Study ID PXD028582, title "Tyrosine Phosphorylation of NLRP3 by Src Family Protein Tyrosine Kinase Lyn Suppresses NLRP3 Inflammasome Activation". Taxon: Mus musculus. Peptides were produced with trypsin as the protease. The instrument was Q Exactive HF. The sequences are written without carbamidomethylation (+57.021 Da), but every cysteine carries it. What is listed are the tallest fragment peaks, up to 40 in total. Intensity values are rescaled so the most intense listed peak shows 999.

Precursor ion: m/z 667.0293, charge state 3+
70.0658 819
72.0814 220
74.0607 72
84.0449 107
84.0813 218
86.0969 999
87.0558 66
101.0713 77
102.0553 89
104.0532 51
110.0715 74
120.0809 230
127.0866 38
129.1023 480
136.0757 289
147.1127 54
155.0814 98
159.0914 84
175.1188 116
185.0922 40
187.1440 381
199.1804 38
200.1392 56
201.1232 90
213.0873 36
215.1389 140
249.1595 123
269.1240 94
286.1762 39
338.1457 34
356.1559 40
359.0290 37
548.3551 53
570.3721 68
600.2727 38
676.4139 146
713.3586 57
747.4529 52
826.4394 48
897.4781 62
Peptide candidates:
1. DAERQLLAPGNSAGAFLIR, probability 0.90
Modifications: none
Mass error: +0.7 ppm
Explained intensity: 55%
Bonds covered: 8 of 18
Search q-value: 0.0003
Precursor neutral mass: 1998.066 Da
Residues whose order the peaks leave open: D1-Q5, P9-S12, G14-A15, F16-I18
Labelled peaks:
y1 +R: 175.1188
y4 +FLI: 548.3551
y6 +GA: 676.4139
y7 +A: 747.4529
b5: 600.2727
b6 +L: 713.3586
b7 +L: 826.4394
b8 +A: 897.4781
internal PG-28: 127.0866
internal PG: 155.0814
internal PGN: 269.1240
internal PGNS: 356.1559
imm(P): 70.0658
imm(E-18): 84.0449
imm(L/I): 86.0969
imm(N): 87.0558
imm(Q): 101.0713
imm(E): 102.0553
imm(F): 120.0809